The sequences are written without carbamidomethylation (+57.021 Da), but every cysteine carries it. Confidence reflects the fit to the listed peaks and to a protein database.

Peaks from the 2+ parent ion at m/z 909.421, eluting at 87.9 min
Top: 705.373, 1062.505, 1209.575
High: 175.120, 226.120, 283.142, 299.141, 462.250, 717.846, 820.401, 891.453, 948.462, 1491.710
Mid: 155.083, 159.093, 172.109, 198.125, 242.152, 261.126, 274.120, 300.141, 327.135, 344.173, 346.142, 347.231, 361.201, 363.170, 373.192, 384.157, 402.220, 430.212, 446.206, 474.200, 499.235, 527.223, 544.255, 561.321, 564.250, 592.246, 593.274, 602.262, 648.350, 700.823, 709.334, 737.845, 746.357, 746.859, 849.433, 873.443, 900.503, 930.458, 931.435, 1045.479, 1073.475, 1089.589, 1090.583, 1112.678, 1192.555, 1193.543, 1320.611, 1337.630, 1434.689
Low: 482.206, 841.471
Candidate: YYGPQFNQDGSVTWR [99%]
Chemical formula: C83H112N22O25
Cleavages seen: 13 of 14
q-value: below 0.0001
Measured neutral mass: 1816.827 Da
Order not shown by the fragments: none
Annotation:
mz,ion
1062.505,y9
1209.575,y10
705.373,y6
299.141,a2
226.120,internal PQ
820.401,y7
948.462,y8
462.250,y3
1491.710,y13
175.120,y1
283.142,internal GPQ
717.846,y12^2+
1337.630,y11
361.201,y2
155.083,internal GP
327.135,b2
1320.611,y11-NH3
1434.689,y12
709.334,y12-NH3^2+
561.321,y4
1045.479,y9-NH3
931.435,y8-NH3
430.212,internal GPQF
384.157,b3
373.192,internal PQF
1192.555,y10-NH3
198.125,internal PQ-CO
648.350,y5
446.206,internal YGPQ
746.859,y13^2+ M+1
159.093,immonium W
746.357,y13^2+
737.845,y13-NH3^2+
930.458,y8-H2O
592.246,b5-NH3
344.173,y2-NH3

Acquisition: The sample is from Bombyx mori. The peptides result from digestion with trypsin. Precursors were fragmented using HCD; instrument: Orbitrap Exploris 480.